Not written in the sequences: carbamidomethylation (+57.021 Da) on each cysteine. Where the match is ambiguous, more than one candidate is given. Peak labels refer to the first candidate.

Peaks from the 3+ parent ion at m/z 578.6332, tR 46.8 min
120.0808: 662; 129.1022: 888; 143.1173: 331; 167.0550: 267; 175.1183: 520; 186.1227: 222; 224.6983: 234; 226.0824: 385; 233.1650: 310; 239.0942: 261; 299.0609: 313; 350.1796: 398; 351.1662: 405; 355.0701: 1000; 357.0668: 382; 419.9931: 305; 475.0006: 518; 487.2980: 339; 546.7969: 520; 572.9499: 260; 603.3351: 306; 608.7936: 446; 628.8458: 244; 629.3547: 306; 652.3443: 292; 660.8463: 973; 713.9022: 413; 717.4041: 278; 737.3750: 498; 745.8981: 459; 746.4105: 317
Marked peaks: 175.12 (y1 +R); 487.30 (y4 +ALQ); 546.80 (y9++); 603.34 (y10++ +L); 660.85 (y11++ +D); 717.40 (y12++ +I); 745.90 (y13++ +G); 628.85 (y11-CH4SO++); 652.34 (y11-NH3++); 713.90 (y13-CH4SO++); 226.08 (b2-H2O); 572.95 (prec-NH3+++)
Top hit: ENGIDLSKDKM[+15.9949]ALQR
Assignment confidence: confident
Other candidates: none found
Formula: C71H124N22O26S | Monoisotopic mass: 1732.8778 Da | Explained intensity: 38% | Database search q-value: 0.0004 | Protein: Chaperone protein DnaK (dnaK, A0ABN3ZBE7) | Location: 217-231 | Order not shown by the fragments: E1-N2, S7-M11, A12-Q14

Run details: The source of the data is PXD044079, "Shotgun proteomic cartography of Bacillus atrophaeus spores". Source organism: Bacillus atrophaeus ATCC 9372. Conditions of this sample: strain: ATCC 9372; material: spores; extract: SDS-PAGE single band, trypsin digest. The proteins were cleaved with trypsin. Spectra from Q Exactive HF.